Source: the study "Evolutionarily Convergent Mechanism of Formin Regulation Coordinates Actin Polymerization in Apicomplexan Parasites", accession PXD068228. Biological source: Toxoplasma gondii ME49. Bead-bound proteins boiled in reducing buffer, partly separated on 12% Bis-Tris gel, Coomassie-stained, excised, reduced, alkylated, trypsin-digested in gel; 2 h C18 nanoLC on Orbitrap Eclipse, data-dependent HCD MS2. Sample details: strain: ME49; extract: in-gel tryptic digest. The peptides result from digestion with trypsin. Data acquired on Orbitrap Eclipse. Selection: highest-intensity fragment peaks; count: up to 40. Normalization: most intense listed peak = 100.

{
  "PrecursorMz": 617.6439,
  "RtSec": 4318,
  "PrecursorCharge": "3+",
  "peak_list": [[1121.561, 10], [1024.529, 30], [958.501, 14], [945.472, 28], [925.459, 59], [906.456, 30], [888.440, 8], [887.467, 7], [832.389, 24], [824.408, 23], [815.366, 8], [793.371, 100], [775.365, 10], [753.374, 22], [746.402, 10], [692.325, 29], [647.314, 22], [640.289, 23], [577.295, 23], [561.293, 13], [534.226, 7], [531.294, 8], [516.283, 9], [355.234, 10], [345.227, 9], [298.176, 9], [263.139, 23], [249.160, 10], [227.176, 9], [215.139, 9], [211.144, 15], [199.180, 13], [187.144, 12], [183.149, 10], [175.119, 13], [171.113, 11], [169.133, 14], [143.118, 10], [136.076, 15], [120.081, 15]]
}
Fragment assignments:
* 577.295 = y6
* 692.325 = y7 +D
* 793.371 = y8 +T
* 906.456 = y9 +L
* 171.113 = b2 +VA
* 534.226 = b5 +SEM[Oxidation]
* 647.314 = b6 +I
* 832.389 = b8 +AN
* 945.472 = b9 +L
* 775.365 = y8-H2O
* 888.440 = y9-H2O
* 815.366 = b8-NH3
* 143.118 = a2
* 187.144 = int LT-CO
* 199.180 = int LL-CO
* 215.139 = int LT
* 227.176 = int LL
Proposed peptides:
* VASEM[Oxidation]IANLLTDSNSAAK	strong, 90%
Monoisotopic mass: 1849.9091 Da; Error: +0.4 ppm; Explained intensity: 49%; Backbone bonds with an ion: 8 of 17; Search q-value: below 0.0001